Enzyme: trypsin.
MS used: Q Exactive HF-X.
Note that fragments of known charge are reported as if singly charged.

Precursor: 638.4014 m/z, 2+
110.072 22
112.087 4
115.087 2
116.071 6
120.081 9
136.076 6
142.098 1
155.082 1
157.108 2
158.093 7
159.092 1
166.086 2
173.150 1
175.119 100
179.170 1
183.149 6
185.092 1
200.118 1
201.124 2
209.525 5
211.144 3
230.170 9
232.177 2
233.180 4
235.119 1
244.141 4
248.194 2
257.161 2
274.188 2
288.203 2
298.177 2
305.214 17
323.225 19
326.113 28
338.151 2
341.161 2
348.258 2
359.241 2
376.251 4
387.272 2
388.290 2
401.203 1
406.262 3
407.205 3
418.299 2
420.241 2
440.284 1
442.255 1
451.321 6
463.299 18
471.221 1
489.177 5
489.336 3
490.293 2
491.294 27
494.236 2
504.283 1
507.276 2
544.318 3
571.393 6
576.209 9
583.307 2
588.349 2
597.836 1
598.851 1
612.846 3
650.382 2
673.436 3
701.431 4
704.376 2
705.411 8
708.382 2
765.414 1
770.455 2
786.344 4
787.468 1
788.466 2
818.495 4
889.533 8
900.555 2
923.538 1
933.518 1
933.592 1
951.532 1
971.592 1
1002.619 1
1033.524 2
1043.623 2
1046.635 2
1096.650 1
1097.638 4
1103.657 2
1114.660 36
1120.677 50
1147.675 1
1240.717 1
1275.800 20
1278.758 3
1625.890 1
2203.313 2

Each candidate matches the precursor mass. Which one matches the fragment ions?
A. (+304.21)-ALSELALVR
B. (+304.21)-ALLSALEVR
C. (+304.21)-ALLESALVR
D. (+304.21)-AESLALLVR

It's A: (+304.21)-ALSELALVR. The b and y ion matches total 12 for A, 7 for B, 10 for C and 9 for D.

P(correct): 99%
Ion assignments: 112.087 = R-NH3 immonium, 157.108 = y1-H2O+, 158.093 = y1-NH3+, 175.119 = y1+, 257.161 = y2-NH3+, 274.188 = y2+, 305.214 = cleaved tag, 348.258 = a1+, 376.251 = b1+, 387.272 = y3+, 401.203 = internal SELA, 489.336 = b2+, 571.393 = y5+, 705.411 = b4+, 787.468 = y7+, 818.495 = b5+, 889.533 = b6+, 900.555 = y8+, 1002.619 = b7+, 1275.800 = prec+